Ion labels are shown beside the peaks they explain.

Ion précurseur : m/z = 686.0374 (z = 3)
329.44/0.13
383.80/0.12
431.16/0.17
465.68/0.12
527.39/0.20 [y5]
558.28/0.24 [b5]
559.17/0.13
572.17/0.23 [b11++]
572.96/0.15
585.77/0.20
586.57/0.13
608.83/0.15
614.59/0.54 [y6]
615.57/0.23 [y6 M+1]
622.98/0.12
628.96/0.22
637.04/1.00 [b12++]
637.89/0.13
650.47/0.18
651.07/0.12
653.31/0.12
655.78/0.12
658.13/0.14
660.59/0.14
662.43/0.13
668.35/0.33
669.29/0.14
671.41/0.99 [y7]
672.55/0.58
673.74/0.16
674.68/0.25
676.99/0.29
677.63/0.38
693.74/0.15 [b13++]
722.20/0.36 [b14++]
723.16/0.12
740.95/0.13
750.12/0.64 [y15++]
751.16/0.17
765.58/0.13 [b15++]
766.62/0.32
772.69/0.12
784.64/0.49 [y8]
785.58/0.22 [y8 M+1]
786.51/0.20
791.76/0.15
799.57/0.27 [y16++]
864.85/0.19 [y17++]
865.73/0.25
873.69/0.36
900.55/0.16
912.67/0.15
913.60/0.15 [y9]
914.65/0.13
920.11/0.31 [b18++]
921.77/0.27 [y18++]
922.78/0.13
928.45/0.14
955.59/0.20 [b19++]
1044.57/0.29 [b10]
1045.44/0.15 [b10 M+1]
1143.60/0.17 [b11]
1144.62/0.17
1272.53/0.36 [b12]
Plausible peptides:
1. DVLMVADGDKVEIGSPLVAK - very high, 99%
PTMs: none | Molecular formula: C90H154N22O30S | Theoretical neutral mass: 2055.0922 Da | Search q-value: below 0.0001 | Measured neutral mass: 2055.090 Da | Order not fixed by the main ion series: D1-V2, A6-K10, P16-V18

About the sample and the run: The study's record names Bathymodiolus thermophilus and Bathymodiolus azoricus. The peptides come from proteins digested with trypsin. Low-resolution MS/MS; allow 0.5 m/z on fragment masses.